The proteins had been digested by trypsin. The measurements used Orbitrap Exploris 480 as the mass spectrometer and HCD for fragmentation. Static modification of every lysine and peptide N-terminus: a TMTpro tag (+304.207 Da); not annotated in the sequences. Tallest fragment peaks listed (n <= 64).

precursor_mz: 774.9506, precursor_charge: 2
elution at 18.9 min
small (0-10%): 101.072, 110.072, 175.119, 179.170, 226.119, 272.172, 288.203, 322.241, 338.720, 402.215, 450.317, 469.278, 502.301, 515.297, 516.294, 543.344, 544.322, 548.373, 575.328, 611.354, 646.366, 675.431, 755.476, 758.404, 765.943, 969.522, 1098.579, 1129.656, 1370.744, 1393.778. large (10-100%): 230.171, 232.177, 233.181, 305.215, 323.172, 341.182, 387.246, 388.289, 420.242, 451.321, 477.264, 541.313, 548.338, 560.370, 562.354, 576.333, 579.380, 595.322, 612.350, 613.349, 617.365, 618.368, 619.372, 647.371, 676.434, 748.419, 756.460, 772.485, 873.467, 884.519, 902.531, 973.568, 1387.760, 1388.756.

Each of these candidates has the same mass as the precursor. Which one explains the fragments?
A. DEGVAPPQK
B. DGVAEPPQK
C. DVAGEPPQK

Best fit: B
Matched b and y ions per candidate: 8 for A, 13 for B and 10 for C.

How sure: 99%
Peaks accounted for:
- immonium Q, 101.072
- PQ internal, 226.119
- tag ion, 305.215
- PPQ internal, 323.172
- y4++, 387.246
- b1+, 420.242
- y1+, 451.321
- b2+, 477.264
- a3+, 548.338
- y2-NH3+, 562.354
- b3+, 576.333
- y2+, 579.380
- a4+, 619.372
- b4+, 647.371
- y3+, 676.434
- y4-H2O+, 755.476
- y4-NH3+, 756.460
- b5-H2O+, 758.404
- prec-H2O++, 765.943
- b6+, 873.467
- y5-H2O+, 884.519
- y5+, 902.531
- y6+, 973.568
- b8+, 1098.579
- y8+, 1129.656